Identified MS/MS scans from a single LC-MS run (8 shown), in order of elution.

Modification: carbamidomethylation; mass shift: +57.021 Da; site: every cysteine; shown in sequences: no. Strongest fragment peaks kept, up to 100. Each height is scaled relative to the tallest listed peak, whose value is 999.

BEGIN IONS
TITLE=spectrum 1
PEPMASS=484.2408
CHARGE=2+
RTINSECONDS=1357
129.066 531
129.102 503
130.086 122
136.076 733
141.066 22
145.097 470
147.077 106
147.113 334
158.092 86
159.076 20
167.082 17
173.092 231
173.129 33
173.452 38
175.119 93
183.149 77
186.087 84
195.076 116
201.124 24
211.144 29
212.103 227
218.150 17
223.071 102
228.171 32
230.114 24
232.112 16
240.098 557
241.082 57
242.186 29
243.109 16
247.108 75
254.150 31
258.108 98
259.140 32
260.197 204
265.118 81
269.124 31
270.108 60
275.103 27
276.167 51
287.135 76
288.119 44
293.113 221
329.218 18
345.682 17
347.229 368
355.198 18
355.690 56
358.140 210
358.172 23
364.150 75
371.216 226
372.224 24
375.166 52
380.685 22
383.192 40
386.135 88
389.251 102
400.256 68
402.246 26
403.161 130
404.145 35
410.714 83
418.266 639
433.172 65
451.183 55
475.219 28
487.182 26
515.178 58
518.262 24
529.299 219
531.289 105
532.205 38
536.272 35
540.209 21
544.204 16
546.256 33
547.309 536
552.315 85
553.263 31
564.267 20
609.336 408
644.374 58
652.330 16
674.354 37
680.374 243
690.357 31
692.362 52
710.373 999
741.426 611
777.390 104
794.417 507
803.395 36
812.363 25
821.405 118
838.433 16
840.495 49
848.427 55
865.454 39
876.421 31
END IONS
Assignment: EQYEASLK [99%]
Monoisotopic mass: 966.4658 Da
Organism: Sulfurospirillum multivorans
Order taken from the database: none
Assignments: 710.373 -> y(6) | 136.076 -> Imm-Y | 418.266 -> y(4) | 240.098 -> b(2)-H2O | 547.309 -> y(5) | 129.102 -> y(1)-H2O | 347.229 -> y(3) | 147.113 -> y(1) | 293.113 -> internal-YE | 529.299 -> y(5)-H2O | 260.197 -> y(2) | 403.161 -> b(3)-H2O | 130.086 -> y(1)-NH3 | 821.405 -> y(7)-NH3 | 258.108 -> b(2) | 410.714 -> y(7)-H2O^2 | 265.118 -> internal-YE-CO | 364.150 -> internal-YEA | 400.256 -> y(4)-H2O | 270.108 -> internal-EAS-H2O | 241.082 -> b(2)-NH3 | 355.690 -> y(6)^2 | 451.183 -> internal-YEAS | 692.362 -> y(6)-H2O | 288.119 -> internal-EAS | 532.205 -> b(4)-H2O | 404.145 -> b(3)-NH3 | 242.186 -> y(2)-H2O | 275.103 -> internal-YE-H2O | 201.124 -> y(4)-NH3^2 | 230.114 -> a(2) | 141.066 -> internal-AS-H2O | 159.076 -> internal-AS | 329.218 -> y(3)-H2O | 838.433 -> y(7)
Likely also present: TANAGYLTR/2 at m/z 483.75, with 173.092 -> b(2) | 175.119 -> y(1) | 276.167 -> y(2) | 287.135 -> b(3) | 358.172 -> b(4) | 389.251 -> y(3) | 552.315 -> y(4) | 609.336 -> y(5) | 680.374 -> y(6) | 794.417 -> y(7) | 865.454 -> y(8)

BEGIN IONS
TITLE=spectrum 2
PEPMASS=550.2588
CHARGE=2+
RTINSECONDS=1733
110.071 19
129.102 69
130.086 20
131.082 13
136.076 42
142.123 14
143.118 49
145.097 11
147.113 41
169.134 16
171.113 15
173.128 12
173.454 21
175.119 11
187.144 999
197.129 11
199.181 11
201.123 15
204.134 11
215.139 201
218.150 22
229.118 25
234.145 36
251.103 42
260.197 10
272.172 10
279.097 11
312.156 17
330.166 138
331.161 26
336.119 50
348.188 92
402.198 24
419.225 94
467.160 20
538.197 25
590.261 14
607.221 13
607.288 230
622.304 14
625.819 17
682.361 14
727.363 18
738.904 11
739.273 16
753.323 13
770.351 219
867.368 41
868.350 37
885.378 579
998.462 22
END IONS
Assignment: TLDYGMANSK [99%]
Monoisotopic mass: 1098.5016 Da
Organism: Sulfurospirillum multivorans
Order taken from the database: G5-M6
Assignments: 187.144 -> a(2) | 885.378 -> y(8) | 607.288 -> y(6) | 770.351 -> y(7) | 215.139 -> b(2) | 330.166 -> b(3) | 419.225 -> y(4) | 348.188 -> y(3) | 129.102 -> y(1)-H2O | 336.119 -> internal-DYG | 251.103 -> internal-DY-CO | 136.076 -> Imm-Y | 867.368 -> y(8)-H2O | 147.113 -> y(1) | 868.350 -> y(8)-NH3 | 234.145 -> y(2) | 331.161 -> y(3)-NH3 | 229.118 -> internal-LD | 402.198 -> y(4)-NH3 | 998.462 -> y(9) | 467.160 -> internal-DYGM | 130.086 -> y(1)-NH3 | 312.156 -> b(3)-H2O | 201.123 -> internal-LD-CO | 590.261 -> y(6)-NH3 | 753.323 -> y(7)-NH3 | 279.097 -> internal-DY | 197.129 -> b(2)-H2O

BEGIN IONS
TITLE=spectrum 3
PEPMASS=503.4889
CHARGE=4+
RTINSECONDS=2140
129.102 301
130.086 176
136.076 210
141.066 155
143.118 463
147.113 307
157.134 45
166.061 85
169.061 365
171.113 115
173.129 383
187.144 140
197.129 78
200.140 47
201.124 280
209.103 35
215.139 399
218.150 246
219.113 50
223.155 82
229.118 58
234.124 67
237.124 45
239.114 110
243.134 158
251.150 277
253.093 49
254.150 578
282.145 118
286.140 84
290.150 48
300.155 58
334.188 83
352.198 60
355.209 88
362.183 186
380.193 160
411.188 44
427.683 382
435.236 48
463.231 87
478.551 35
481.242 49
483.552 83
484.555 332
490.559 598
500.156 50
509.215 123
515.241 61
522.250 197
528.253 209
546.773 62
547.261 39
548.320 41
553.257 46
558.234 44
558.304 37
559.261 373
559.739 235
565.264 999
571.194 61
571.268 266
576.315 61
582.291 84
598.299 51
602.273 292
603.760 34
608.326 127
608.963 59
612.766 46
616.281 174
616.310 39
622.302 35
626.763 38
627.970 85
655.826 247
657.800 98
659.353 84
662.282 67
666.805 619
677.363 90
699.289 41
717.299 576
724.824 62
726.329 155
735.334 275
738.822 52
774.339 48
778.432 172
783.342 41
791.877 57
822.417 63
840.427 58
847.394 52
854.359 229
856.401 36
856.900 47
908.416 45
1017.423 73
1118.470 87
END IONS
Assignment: EGIELHTLTYHDSCHAK [99%]
Monoisotopic mass: 2009.9265 Da
Organism: Sulfurospirillum multivorans
Order taken from the database: none
Assignments: 666.805 -> y(11)^2 | 490.559 -> y(12)^3 | 717.299 -> y(6) | 143.118 -> internal-GI-CO | 215.139 -> internal-TL | 427.683 -> y(7)^2 | 169.061 -> b(2)-H2O | 147.113 -> y(1) | 129.102 -> y(1)-H2O | 602.273 -> y(5) | 201.124 -> y(2)-NH3 | 251.150 -> internal-LH | 735.334 -> y(12)^2 | 571.268 -> y(14)^3 | 218.150 -> y(2) | 559.739 -> y(9)^2 | 854.359 -> y(7) | 136.076 -> Imm-Y | 528.253 -> y(13)^3 | 362.183 -> internal-ELH-H2O | 130.086 -> y(1)-NH3 | 616.281 -> y(10)^2 | 380.193 -> internal-ELH | 243.134 -> internal-IE | 726.329 -> y(12)-H2O^2 | 187.144 -> internal-TL-CO | 509.215 -> y(8)^2 | 282.145 -> b(3)-H2O | 171.113 -> internal-GI | 239.114 -> internal-HT | 657.800 -> y(11)-H2O^2 | 355.209 -> y(3) | 1118.470 -> y(9) | 627.970 -> y(16)^3 | 334.188 -> internal-LHT-H2O | 223.155 -> internal-LH-CO | 197.129 -> internal-TL-H2O | 1017.423 -> y(8) | 515.241 -> y(4) | 352.198 -> internal-LHT | 608.963 -> y(15)^3 | 300.155 -> b(3) | 791.877 -> y(13)^2 | 847.394 -> y(14)-H2O^2 | 500.156 -> internal-HDSC | 481.242 -> internal-ELHT | 253.093 -> internal-HD | 856.900 -> y(14)^2 isotope | 200.140 -> y(2)-H2O | 411.188 -> y(10)^3 | 699.289 -> y(6)-H2O | 856.401 -> y(14)^2 | 209.103 -> internal-HA

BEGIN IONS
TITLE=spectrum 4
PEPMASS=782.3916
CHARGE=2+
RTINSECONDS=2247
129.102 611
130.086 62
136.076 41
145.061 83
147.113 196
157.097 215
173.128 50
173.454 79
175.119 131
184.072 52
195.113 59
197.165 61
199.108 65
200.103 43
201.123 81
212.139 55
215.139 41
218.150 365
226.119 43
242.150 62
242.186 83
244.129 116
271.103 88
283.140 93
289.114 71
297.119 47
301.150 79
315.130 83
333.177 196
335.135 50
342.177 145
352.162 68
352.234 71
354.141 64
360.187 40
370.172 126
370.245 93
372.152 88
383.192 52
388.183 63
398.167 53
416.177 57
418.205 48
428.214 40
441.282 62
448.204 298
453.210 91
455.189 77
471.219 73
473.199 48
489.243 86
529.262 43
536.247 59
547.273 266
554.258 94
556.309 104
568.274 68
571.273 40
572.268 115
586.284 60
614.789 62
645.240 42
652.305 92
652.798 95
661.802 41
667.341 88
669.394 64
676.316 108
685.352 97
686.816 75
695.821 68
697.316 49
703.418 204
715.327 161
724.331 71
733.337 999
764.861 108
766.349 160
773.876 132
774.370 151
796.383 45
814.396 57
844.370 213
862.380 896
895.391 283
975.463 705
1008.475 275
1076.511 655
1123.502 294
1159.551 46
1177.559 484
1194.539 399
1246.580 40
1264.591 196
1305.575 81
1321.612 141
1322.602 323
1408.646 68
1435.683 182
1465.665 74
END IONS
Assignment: KLQADIENYANER [99%]
Monoisotopic mass: 1562.7689 Da
Order taken from the database: N11-E12
Assignments: 1194.539 -> y(10) | 1322.602 -> y(11) | 448.204 -> y(7)^2 | 1123.502 -> y(9) | 895.391 -> y(7) | 1008.475 -> y(8) | 1435.683 -> y(12) | 766.349 -> y(6) | 773.876 -> prec-NH3^2 | 175.119 -> y(1) | 556.309 -> b(5) | 652.798 -> y(11)-H2O^2 | 370.245 -> b(3) | 652.305 -> y(5) | 489.243 -> y(4) | 315.130 -> internal-QAD | 242.186 -> b(2) | 1305.575 -> y(11)-NH3 | 686.816 -> b(12)-NH3^2 | 352.234 -> b(3)-H2O | 669.394 -> b(6) | 441.282 -> b(4) | 418.205 -> y(3) | 136.076 -> Imm-Y | 661.802 -> y(11)^2 | 428.214 -> internal-LQAD

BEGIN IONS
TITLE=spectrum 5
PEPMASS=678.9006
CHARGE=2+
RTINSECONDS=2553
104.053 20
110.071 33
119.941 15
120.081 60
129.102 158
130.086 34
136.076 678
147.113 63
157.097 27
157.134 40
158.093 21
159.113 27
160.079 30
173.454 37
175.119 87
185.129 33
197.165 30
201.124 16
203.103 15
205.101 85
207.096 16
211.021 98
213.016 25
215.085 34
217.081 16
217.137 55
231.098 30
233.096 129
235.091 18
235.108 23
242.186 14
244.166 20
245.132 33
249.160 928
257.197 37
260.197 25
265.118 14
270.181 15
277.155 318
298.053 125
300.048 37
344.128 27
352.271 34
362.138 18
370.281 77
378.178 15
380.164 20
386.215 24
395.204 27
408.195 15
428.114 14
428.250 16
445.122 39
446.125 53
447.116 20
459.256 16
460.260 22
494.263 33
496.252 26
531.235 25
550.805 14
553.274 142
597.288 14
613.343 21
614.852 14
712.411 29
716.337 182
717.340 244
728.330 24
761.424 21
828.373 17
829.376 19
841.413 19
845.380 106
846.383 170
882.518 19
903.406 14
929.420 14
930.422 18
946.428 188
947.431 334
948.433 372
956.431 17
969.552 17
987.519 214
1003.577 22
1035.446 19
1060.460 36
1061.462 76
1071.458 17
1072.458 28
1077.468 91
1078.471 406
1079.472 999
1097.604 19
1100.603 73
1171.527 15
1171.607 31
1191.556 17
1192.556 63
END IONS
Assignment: KKLPEGAIEMIK [90%]
Monoisotopic mass: 1355.7847 Da
Order taken from the database: P4-E5, G6-M10
Assignments: 987.519 -> y(9) | 129.102 -> y(1)-H2O | 370.281 -> b(3) | 1100.603 -> y(10) | 147.113 -> y(1) | 257.197 -> b(2) | 352.271 -> b(3)-H2O | 130.086 -> y(1)-NH3 | 494.263 -> y(9)^2 | 260.197 -> y(2) | 761.424 -> y(7) | 104.053 -> Imm-M | 1097.604 -> b(10) | 242.186 -> y(2)-H2O | 550.805 -> y(10)^2 | 614.852 -> y(11)^2
Likely also present: YIMTEYGTGYR/2 at m/z 677.31, with 175.119 -> y(1) | 277.155 -> b(2) | 395.204 -> y(3) | 408.195 -> b(3) | 496.252 -> y(4) | 553.274 -> y(5) | 716.337 -> y(6) | 845.380 -> y(7) | 946.428 -> y(8) | 1077.468 -> y(9)

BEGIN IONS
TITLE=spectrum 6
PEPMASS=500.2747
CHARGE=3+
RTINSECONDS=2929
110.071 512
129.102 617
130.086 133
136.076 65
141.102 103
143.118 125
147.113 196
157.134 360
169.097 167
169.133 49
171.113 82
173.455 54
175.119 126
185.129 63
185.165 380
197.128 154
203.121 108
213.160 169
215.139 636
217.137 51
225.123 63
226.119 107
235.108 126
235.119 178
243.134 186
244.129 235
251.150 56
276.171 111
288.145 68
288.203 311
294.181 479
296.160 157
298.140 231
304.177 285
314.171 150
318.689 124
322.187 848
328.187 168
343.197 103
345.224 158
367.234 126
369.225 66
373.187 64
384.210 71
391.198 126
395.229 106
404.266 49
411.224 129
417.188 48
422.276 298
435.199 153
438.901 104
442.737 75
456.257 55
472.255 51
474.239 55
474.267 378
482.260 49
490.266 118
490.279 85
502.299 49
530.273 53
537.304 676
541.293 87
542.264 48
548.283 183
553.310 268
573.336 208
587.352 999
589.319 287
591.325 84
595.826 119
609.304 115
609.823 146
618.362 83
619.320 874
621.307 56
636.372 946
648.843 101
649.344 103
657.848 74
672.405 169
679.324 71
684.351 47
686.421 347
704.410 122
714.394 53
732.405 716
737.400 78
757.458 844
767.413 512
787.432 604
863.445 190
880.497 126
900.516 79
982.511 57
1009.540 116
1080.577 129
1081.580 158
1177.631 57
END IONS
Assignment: AIHPAELMVDKFK [99%]
Monoisotopic mass: 1497.8014 Da
Organism: Sulfurospirillum multivorans
Order taken from the database: none
Assignments: 636.372 -> y(5) | 619.320 -> b(6) | 322.187 -> b(3) | 732.405 -> b(7) | 537.304 -> y(4) | 215.139 -> internal-EL-CO | 129.102 -> y(1)-H2O | 110.071 -> Imm-H | 767.413 -> y(6) | 294.181 -> y(2) | 157.134 -> a(2) | 422.276 -> y(3) | 589.319 -> y(10)^2 | 304.177 -> b(3)-H2O | 244.129 -> internal-DK | 298.140 -> internal-PAE | 147.113 -> y(1) | 863.445 -> b(8) | 243.134 -> internal-EL | 235.119 -> internal-HP | 169.097 -> internal-PA | 1081.580 -> y(9) isotope | 296.160 -> internal-AEL-H2O | 435.199 -> internal-HPAE | 314.171 -> internal-AEL | 130.086 -> y(1)-NH3 | 1080.577 -> y(9) | 411.224 -> internal-PAEL | 880.497 -> y(7) | 391.198 -> internal-DKF | 318.689 -> y(5)^2 | 704.410 -> a(7) | 490.266 -> internal-VDKF | 1009.540 -> y(8) | 276.171 -> y(2)-H2O | 438.901 -> y(11)^3 | 141.102 -> internal-PA-CO | 649.344 -> y(11)-H2O^2 isotope | 343.197 -> internal-VDK | 648.843 -> y(11)-H2O^2 | 490.279 -> b(5) | 591.325 -> a(6) | 618.362 -> y(5)-H2O | 657.848 -> y(11)^2 | 384.210 -> y(6)^2 | 225.123 -> internal-EL-H2O | 185.129 -> b(2) | 1177.631 -> y(10) | 251.150 -> internal-IH | 474.239 -> internal-MVDK | 530.273 -> b(10)-H2O^2 | 714.394 -> y(12)^2 | 404.266 -> y(3)-H2O | 542.264 -> internal-PAELM

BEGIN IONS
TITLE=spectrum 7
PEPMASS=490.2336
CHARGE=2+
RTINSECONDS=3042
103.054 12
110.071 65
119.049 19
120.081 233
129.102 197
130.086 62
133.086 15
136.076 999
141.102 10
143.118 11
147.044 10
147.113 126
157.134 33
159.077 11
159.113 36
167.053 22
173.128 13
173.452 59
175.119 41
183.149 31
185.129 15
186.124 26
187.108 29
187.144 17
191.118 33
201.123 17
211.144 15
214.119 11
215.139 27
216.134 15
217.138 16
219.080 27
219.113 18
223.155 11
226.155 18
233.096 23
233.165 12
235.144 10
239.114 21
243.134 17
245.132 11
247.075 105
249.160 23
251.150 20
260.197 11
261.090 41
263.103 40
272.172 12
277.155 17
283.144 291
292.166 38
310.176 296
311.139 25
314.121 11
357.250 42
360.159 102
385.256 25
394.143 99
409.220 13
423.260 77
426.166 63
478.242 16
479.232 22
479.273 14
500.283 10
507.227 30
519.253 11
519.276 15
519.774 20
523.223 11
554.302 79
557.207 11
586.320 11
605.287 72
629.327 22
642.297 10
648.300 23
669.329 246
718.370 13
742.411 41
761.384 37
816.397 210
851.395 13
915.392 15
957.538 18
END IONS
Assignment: YFDMIYK [99%]
Monoisotopic mass: 978.4521 Da
Organism: Sulfurospirillum multivorans
Order taken from the database: none
Assignments: 136.076 -> Imm-Y | 310.176 -> y(2) | 283.144 -> a(2) | 669.329 -> y(5) | 120.081 -> Imm-F | 816.397 -> y(6) | 129.102 -> y(1)-H2O | 147.113 -> y(1) | 247.075 -> internal-DM | 360.159 -> internal-DMI | 394.143 -> internal-FDM | 554.302 -> y(4) | 423.260 -> y(3) | 426.166 -> b(3) | 130.086 -> y(1)-NH3 | 263.103 -> internal-FD | 292.166 -> y(2)-H2O | 507.227 -> internal-FDMI | 219.080 -> internal-DM-CO | 311.139 -> b(2) | 249.160 -> internal-IY-CO | 277.155 -> internal-IY | 217.138 -> internal-MI-CO | 523.223 -> internal-DMIY | 557.207 -> b(4) | 245.132 -> internal-MI

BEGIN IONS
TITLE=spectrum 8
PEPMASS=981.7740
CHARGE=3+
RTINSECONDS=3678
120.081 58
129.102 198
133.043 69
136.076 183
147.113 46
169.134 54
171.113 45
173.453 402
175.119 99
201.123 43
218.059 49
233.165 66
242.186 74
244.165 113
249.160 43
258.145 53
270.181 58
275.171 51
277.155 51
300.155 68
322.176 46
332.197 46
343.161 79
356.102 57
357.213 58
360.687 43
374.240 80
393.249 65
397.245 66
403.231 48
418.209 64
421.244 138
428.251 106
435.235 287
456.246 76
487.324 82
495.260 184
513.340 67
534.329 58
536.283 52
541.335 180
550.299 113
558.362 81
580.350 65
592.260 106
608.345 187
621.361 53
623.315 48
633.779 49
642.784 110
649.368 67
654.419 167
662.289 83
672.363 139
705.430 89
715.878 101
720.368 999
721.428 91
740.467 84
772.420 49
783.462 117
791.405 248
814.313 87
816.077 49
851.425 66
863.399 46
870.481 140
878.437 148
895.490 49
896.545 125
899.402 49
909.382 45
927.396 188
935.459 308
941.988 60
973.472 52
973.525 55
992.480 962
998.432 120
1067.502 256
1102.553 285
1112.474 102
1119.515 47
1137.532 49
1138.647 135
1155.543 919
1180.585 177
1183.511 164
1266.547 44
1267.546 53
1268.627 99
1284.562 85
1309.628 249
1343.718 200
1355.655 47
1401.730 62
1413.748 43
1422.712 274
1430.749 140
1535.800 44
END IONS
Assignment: LFGDSM[Oxidation]M[Oxidation]IANATGCSSIYGGSAPSTPYR [99%]
Monoisotopic mass: 2942.2885 Da
Organism: Sulfurospirillum multivorans
Order taken from the database: L1-M7, G13-S15, P26-Y27
Assignments: 720.368 -> y(6) | 992.480 -> y(10) | 1155.543 -> y(11) | 935.459 -> y(9) | 435.235 -> y(3) | 791.405 -> y(7) | 927.396 -> b(8) | 136.076 -> Imm-Y | 1183.511 -> b(11) | 878.437 -> y(8) | 998.432 -> b(9) | 1112.474 -> b(10) | 1268.627 -> y(12) | 175.119 -> y(1) | 814.313 -> b(7) | 1284.562 -> b(12) | 343.161 -> internal-SAPS | 133.043 -> Imm-C(cam) | 233.165 -> a(2) | 418.209 -> y(3)-NH3 | 120.081 -> Imm-F | 1267.546 -> b(12)-H2O isotope | 536.283 -> y(4) | 277.155 -> internal-IY | 899.402 -> a(8) | 218.059 -> internal-GC | 1137.532 -> y(11)-H2O | 623.315 -> y(5) | 1119.515 -> b(11)-CH4SO | 1355.655 -> y(13) | 863.399 -> b(8)-CH4SO | 909.382 -> b(8)-H2O | 1266.547 -> b(12)-H2O | 360.687 -> y(6)^2 | 249.160 -> internal-IY-CO | 201.123 -> internal-SI

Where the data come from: The study covers Sulfurospirillum multivorans and Sulfurospirillum cavolei NBRC 109482. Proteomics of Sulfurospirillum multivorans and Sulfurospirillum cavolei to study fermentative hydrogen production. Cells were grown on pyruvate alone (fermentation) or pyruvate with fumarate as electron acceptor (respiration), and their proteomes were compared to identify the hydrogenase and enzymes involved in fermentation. Sample details: material: cells; extract: crude extract, short SDS gel cleanup. Digestion protease: trypsin. Instrument used: Orbitrap Fusion. Fragmentation used: HCD.